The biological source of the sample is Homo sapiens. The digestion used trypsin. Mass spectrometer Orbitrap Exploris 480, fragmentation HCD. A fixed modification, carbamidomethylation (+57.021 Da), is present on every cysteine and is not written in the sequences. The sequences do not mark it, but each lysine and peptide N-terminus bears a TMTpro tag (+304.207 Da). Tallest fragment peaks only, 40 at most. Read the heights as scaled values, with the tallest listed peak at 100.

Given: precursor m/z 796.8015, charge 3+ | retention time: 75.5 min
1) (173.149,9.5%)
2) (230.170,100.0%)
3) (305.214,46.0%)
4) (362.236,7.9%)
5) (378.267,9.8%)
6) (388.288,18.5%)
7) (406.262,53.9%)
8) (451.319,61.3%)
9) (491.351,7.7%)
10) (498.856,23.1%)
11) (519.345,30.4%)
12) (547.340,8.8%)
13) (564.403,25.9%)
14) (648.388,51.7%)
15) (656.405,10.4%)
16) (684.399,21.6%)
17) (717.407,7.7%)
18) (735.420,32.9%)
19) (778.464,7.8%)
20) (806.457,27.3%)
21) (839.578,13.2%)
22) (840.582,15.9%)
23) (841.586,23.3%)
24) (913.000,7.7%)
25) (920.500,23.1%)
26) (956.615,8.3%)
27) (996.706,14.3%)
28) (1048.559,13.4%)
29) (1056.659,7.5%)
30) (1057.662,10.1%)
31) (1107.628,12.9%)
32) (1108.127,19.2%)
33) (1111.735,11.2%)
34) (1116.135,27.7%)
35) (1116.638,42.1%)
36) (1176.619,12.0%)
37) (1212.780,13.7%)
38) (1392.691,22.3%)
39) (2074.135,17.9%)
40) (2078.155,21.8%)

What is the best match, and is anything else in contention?
TIESANQQTDKLK, 0.99

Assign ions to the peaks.
* 305.214 = tag ion
* 378.267 = a1
* 406.262 = b1
* 451.319 = y1
* 491.351 = a2
* 498.856 = y3++
* 519.345 = b2
* 564.403 = y2
* 648.388 = b3
* 717.407 = b4-H2O
* 735.420 = b4
* 778.464 = a5
* 806.457 = b5
* 913.000 = b11++
* 920.500 = b6
* 996.706 = y3
* 1048.559 = b7
* 1111.735 = y4
* 1176.619 = b8
* 1212.780 = y5
* 1392.691 = b10

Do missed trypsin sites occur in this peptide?
1 found, after K11.

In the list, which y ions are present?
y1, y2, y3, y4 and y5.

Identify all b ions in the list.
b1, b2, b3, b4, b5, b6, b7, b8, b10 and b11.